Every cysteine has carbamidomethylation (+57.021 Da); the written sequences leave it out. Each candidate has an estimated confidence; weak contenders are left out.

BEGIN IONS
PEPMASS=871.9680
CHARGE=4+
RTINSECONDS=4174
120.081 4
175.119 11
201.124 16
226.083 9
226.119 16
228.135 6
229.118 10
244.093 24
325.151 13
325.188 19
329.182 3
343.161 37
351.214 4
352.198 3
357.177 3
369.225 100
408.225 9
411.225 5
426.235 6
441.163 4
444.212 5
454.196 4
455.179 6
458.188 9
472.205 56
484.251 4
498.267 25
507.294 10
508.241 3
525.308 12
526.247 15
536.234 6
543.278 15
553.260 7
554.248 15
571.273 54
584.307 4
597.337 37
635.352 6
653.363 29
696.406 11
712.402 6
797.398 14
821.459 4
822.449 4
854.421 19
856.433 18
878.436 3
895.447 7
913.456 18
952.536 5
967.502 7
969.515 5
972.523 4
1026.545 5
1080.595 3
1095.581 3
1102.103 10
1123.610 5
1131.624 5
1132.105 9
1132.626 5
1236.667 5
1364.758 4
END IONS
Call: DLNEVPQVTVQPASTVQKPGGTVILGCVVEPPR, probable, 90%
Modifications: only the fixed ones
Chemical formula: C152H254N42O49S
Calculated mass: 3483.8396 Da
Precursor error: +1.0 ppm
Intensity explained: 77%
Cleavages seen: 14 of 32
Measured neutral mass: 3483.843 Da
Order not shown by the fragments: D1-L2, P6-V8, T9-Q11, P12-I24
Explained peaks: [(175.119, "y_1"), (201.124, "a_2"), (226.083, "internal-NE-H2O"), (226.119, "internal-PQ"), (228.135, "internal-LN"), (229.118, "b_2"), (244.093, "internal-NE"), (325.151, "b_3-H2O"), (325.188, "internal-VPQ"), (329.182, "internal-QVT"), (343.161, "b_3"), (351.214, "y_3-H2O"), (352.198, "y_3-NH3"), (357.177, "internal-LNE"), (369.225, "y_3"), (426.235, "internal-PQVT"), (444.212, "a_4"), (454.196, "b_4-H2O"), (455.179, "b_4-NH3"), (472.205, "b_4"), (498.267, "y_4"), (525.308, "internal-PQVTV"), (543.278, "a_5"), (553.260, "b_5-H2O"), (554.248, "b_5-NH3"), (571.273, "b_5"), (584.307, "internal-PASTVQ"), (597.337, "y_5"), (653.363, "internal-PQVTVQ"), (696.406, "y_6"), (856.433, "y_7"), (895.447, "b_8"), (913.456, "y_8"), (1026.545, "y_9"), (1131.624, "y_22^2+"), (1236.667, "y_24-NH3^2+")]

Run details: Sample organism: Homo sapiens. Fragmentation by HCD.